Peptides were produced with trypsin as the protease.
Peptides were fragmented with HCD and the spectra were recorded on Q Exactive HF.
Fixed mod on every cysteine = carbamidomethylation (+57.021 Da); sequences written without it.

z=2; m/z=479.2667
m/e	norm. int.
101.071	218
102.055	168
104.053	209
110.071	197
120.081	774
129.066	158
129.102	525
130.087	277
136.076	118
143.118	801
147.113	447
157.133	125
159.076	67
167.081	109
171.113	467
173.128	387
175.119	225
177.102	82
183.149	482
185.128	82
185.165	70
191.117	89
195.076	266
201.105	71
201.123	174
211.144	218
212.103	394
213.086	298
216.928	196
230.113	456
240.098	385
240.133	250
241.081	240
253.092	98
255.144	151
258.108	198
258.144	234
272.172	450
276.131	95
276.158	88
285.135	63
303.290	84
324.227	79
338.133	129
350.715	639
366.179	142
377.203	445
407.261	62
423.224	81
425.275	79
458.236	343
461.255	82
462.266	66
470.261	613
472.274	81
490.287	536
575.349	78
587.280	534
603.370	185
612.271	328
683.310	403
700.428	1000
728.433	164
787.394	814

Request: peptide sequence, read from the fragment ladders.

Taking the precursor at m/z 479.2667 with its charge of 2+, we get a neutral mass of 956.519 Da.

y ladder as read from the C-terminus, with water plus a proton (19.018) as the base:
y1 147.113: +128.095 = K
y2 276.158: +129.045 = E
y3 377.203: +101.045 = T
y4 490.287: +113.084 = L/I
y5 603.370: +113.083 = L/I
y6 700.428: +97.058 = P
Final y -> MH+: 257.10 = tentatively A + W, or C(+57.02) + P, or E + Q, order unknown

The steps fix <257.10>PLLTEK, where a mass stands for residues that they leave open. I and L are not distinguished.

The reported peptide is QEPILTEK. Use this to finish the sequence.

257.10: QE, 257.101 by calculation
Whole peptide: calculated 956.518 Da, measured 956.519.

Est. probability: 99%
Peak annotations: 147.11: y1, 276.16: y2, 377.20: y3, 490.29: y4, 603.37: y5, 700.43: y6, 350.72: y6(2+), 258.11: b2, 129.10: y1-18, 130.09: y1-17, 258.14: y2-18, 472.27: y4-18, 240.10: b2-18, 241.08: b2-17, 338.13: b3-17, 101.07: a1, 230.11: a2, 470.26: parent-18(2+), 324.23: PIL internal, 425.28: PILT internal, 102.06: E immonium